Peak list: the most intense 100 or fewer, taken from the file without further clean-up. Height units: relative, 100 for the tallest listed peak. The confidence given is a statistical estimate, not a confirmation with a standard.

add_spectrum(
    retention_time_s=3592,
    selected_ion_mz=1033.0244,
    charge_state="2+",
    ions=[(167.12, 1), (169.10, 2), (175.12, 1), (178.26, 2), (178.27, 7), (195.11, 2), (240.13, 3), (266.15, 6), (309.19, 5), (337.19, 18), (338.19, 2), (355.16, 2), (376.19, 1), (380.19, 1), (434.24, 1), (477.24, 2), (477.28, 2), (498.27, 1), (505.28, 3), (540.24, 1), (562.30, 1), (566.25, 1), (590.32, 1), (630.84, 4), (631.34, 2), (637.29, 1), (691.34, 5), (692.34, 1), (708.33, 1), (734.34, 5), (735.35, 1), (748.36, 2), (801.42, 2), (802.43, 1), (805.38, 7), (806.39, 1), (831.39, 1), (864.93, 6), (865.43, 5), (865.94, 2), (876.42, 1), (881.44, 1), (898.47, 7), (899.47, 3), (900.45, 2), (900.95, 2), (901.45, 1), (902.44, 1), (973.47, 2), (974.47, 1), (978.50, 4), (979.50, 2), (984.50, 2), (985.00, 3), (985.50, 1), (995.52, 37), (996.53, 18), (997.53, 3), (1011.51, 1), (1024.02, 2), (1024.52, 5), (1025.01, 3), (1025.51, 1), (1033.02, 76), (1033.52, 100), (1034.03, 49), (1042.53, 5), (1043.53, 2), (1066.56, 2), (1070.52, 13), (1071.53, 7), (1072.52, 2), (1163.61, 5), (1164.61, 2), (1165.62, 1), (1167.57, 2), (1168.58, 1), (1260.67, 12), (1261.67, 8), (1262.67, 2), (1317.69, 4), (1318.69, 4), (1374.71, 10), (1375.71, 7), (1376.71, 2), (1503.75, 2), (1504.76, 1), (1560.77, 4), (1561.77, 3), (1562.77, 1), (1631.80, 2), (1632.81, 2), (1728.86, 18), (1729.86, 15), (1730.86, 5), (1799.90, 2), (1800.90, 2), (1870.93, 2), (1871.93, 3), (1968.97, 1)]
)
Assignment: PPAAPAGEGGPPAPPPNLTSNR
Estimated probability: 99%
Elemental formula: C90H141N27O29; Monoisotopic mass: 2064.0389 Da; Precursor error: -2.2 ppm; Bond coverage: 19 of 21; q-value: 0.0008; From protein: Vesicle associated membrane protein 2 (VAMP2, A0A2I3MTC2); Location: 11-32; Termini: one end was not made by the enzyme; Stretches of unproven order: P16-N17, S20-N21
Peaks accounted for:
167.12  a2
169.10  int PA
175.12  y1
195.11  b2
240.13  int PAA
266.15  b3
309.19  a4
337.19  b4
338.19  b4 isotope
355.16  int PAGE
376.19  y3
434.24  b5
477.24  y4
477.28  a6
505.28  b6
562.30  b7
590.32  y5
630.84  y12²⁺
631.34  y12²⁺ isotope
691.34  b8
692.34  b8 isotope
748.36  b9
801.42  y7
802.43  y7 isotope
805.38  b10
806.39  b10 isotope
864.93  y18²⁺
865.43  y18²⁺ isotope
865.94  y18²⁺ 2nd isotope
881.44  y8-NH3
898.47  y8
899.47  y8 isotope
900.45  y19²⁺
900.95  y19²⁺ isotope
901.45  y19²⁺ 2nd isotope
902.44  b11
978.50  y9-NH3
979.50  y9-NH3 isotope
984.50  y21²⁺
985.00  y21²⁺ isotope
985.50  y21²⁺ 2nd isotope
995.52  y9
996.53  y9 isotope
997.53  y9 2nd isotope
1024.02  parent-H2O²⁺
1024.52  parent-NH3²⁺
1025.01  parent-NH3²⁺ isotope
1025.51  parent-NH3²⁺ 2nd isotope
1033.02  parent²⁺
1033.52  parent²⁺ isotope
1034.03  parent²⁺ 2nd isotope
1042.53  a13
1043.53  a13 isotope
1066.56  y10
1070.52  b13
1071.53  b13 isotope
1072.52  b13 2nd isotope
1163.61  y11
1164.61  y11 isotope
1165.62  y11 2nd isotope
1167.57  b14
1168.58  b14 isotope
1260.67  y12
1261.67  y12 isotope
1262.67  y12 2nd isotope
1317.69  y13
1318.69  y13 isotope
1374.71  y14
1375.71  y14 isotope
1376.71  y14 2nd isotope
1503.75  y15
1504.76  y15 isotope
1560.77  y16
1561.77  y16 isotope
1562.77  y16 2nd isotope
1631.80  y17
1632.81  y17 isotope
1728.86  y18
1729.86  y18 isotope
1730.86  y18 2nd isotope
1799.90  y19
1800.90  y19 isotope
1870.93  y20
1871.93  y20 isotope

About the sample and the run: The sample: organism: Papio (baboon). The proteins underwent trypsin digestion. Fragmentation: HCD; instrument: Orbitrap Fusion Lumos.